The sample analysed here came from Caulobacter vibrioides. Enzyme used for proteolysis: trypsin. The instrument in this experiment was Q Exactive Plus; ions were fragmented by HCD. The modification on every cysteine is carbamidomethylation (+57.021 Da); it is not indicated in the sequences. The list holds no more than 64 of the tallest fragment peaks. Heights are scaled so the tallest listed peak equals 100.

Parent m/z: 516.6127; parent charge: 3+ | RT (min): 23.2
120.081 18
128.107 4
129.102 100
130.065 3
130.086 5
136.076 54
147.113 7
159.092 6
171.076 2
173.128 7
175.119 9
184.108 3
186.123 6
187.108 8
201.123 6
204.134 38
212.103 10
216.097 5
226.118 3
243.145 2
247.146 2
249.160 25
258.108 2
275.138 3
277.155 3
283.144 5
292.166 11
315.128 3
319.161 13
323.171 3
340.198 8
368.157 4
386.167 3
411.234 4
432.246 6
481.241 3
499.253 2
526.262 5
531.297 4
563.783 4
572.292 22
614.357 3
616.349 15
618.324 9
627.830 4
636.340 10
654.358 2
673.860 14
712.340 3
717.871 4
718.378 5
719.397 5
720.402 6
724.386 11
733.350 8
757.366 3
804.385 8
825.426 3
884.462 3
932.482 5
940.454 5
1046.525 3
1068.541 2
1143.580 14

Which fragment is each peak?
- 147.113: y1 +K
- 204.134: y2 +G
- 319.161: y3 +D
- 432.246: y4 +L
- 618.324: y5 +W
- 733.350: y6 +D
- 804.385: y7 +A
- 932.482: y8 +K
- 1046.525: y9 +N
- 1143.580: y10 +P
- 572.292: y10^2
- 636.340: y11^2 +K
- 717.871: y12^2 +Y
- 277.155: b2 +IY
- 616.349: b5 +KPN
- 129.102: y1-18
- 130.086: y1-17
- 186.123: y2-18
- 187.108: y2-17
- 563.783: y10-17^2
- 627.830: y11-17^2
- 243.145: b4-17^2
- 249.160: a2
- 184.108: int(PN-28)
- 212.103: int(PN)
- 292.166: int(YK)
- 340.198: int(KPN)
- 411.234: int(PNKA)
- 526.262: int(PNKAD)
- 712.340: int(PNKADW)
- 136.076: imm Y
- 159.092: imm W
- 718.378: y12^2 isotope

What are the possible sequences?
1. IYKPNKADWLDGK (secure, 99%)

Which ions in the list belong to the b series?
b2 and b5.

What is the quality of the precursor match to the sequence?
m/z calculated: 516.6121. Resulting error: +1.2 ppm.

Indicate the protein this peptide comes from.
2-oxoglutarate dehydrogenase E1 component (sucA, A0A0H3C4B5), residues 561 to 573.